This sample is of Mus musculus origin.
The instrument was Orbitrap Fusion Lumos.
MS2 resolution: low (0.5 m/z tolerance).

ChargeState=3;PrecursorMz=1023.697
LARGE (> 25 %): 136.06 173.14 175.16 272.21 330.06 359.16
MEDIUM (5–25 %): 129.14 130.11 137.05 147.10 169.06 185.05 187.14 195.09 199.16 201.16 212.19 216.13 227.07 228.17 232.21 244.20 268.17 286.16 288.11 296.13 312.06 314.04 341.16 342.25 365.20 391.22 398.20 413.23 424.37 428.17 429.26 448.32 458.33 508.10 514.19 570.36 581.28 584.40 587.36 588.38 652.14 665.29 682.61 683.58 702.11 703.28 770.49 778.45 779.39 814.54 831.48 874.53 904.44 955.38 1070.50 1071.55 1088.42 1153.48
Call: SISQS(+79.97)STDSYSSAASYT(+79.97)DS(+79.97)SDDEVSPR
Reliability: long shot, 20%
Other possibilities: SISQSS(+79.97)TDSYSSAASYT(+79.97)DS(+79.97)SDDEVSPR - long shot, 20%; SISQSST(+79.97)DSYSSAASYT(+79.97)DS(+79.97)SDDEVSPR - long shot, 5%; SISQSSTDS(+79.97)YSSAASYT(+79.97)DS(+79.97)SDDEVSPR - long shot, 5%
Precursor neutral mass: 3068.069 Da
Ion assignments, taking the likeliest candidate:
175.16,y1
272.21,y2
359.16,y3
458.33,y4
587.36,y5
904.44,y8
201.16,b2
288.11,b3
770.49,b15^2
342.25,y3-17
570.36,y5-17
1088.42,y10-98
831.48,y15-98^2
398.20,b4-18
955.38,b9-18
173.14,a2
136.06,Imm-Y
588.38,y5 isotope